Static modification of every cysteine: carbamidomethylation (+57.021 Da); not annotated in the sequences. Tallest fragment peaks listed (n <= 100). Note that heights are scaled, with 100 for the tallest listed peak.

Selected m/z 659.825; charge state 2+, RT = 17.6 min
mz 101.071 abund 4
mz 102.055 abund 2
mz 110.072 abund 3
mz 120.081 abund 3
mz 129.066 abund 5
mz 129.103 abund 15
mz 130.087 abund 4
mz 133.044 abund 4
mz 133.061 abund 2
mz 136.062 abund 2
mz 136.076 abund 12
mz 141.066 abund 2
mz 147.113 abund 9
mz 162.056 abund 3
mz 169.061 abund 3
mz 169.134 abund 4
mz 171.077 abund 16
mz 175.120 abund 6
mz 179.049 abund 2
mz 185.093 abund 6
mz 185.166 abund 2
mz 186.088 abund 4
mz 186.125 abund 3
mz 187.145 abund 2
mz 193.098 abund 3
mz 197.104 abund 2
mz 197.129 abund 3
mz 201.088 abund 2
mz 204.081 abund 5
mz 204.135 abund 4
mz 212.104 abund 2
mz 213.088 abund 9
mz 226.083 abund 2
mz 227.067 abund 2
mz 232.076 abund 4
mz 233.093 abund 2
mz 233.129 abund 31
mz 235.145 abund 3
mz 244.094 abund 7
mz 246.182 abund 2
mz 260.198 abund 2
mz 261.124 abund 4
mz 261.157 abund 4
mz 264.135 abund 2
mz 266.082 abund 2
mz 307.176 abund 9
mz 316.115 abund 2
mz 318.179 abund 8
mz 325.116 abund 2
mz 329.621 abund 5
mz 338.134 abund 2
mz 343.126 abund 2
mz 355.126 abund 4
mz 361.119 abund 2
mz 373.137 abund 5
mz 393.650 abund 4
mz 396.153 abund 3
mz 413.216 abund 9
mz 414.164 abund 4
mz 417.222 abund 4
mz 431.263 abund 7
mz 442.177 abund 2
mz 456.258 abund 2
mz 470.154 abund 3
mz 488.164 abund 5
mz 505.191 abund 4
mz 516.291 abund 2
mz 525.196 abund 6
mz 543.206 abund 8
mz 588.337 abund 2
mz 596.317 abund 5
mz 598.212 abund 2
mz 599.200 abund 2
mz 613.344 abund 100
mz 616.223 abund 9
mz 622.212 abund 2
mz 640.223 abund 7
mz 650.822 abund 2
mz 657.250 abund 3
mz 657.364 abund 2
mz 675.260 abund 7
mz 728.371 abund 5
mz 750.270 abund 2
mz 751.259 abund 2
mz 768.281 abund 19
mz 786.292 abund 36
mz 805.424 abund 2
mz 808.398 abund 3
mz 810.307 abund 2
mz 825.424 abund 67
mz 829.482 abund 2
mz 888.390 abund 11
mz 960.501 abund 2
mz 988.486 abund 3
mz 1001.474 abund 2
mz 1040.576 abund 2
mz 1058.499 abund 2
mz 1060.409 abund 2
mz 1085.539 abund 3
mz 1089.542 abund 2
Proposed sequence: GRIEGMEDIGGGK
Confidence: fairly high, 90%
Close rivals: nothing close
Modifications: none | Chemical formula: C53H91N17O20S | Bonds covered: 6 of 12 | Neutral mass: 1317.635 Da | Order not fixed by the main ion series: G1-E4, G5-D8
Matched peaks: 102.06 [immonium E] | 129.10 [y1-H2O] | 130.09 [y1-NH3] | 147.11 [y1] | 186.13 [y2-H2O] | 197.10 [b2-NH3] | 204.14 [y2] | 261.16 [y3] | 318.18 [y4] | 431.26 [y5] | 456.26 [b4] | 650.82 [parent-H2O++] | 888.39 [b8] | 1001.47 [b9] | 1058.50 [b10]

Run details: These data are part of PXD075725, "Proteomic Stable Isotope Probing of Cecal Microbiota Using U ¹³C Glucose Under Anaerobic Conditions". Sample details: organism: mouse cecal microbiota; treatment: 100% U-13C glucose labelling; medium: deoxygenated M9 medium with 0.3 g/L sodium thioglycolate; setting: anaerobic incubation. Enzyme: trypsin. The peptide ions were fragmented by HCD; the mass spectrometer was Orbitrap Fusion Lumos.